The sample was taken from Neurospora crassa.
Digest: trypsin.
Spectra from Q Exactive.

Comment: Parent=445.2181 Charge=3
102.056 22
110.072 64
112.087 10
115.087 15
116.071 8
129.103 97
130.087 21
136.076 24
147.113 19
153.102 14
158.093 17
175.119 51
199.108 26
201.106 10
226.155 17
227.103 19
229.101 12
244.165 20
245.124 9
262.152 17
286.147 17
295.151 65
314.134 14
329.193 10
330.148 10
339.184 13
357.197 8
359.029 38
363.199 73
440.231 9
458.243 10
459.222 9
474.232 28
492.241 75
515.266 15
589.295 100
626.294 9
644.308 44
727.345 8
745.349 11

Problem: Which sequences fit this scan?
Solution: KPMTGETPETSR
How sure: 0.99

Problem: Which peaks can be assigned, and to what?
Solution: 175.119 is y1, 262.152 is y2, 363.199 is y3, 492.241 is y4, 589.295 is y5, 295.151 is y5++, 226.155 is b2, 357.197 is b3, 458.243 is b4, 515.266 is b5, 644.308 is b6, 745.349 is b7, 158.093 is y1-NH3, 245.124 is y2-NH3, 474.232 is y4-H2O, 286.147 is y5-H2O++, 339.184 is b3-H2O, 440.231 is b4-H2O, 626.294 is b6-H2O, 727.345 is b7-H2O, 199.108 is internal TP, 201.106 is internal PM-CO, 227.103 is internal PE, 229.101 is internal PM, 330.148 is internal PMT, 102.056 is Imm-E, 112.087 is Imm-R-NH3

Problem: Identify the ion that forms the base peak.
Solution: The signal at m/z 589.295 is annotated y5: the last 5 residues (PETSR), charge 1+.

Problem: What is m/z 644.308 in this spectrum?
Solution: The peak at m/z 644.308 belongs to b6, i.e. the first 6 residues (KPMTGE), charge 1+.

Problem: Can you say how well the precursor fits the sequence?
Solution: Compared with the calculated m/z (445.2187), the error amounts to -1.4 ppm.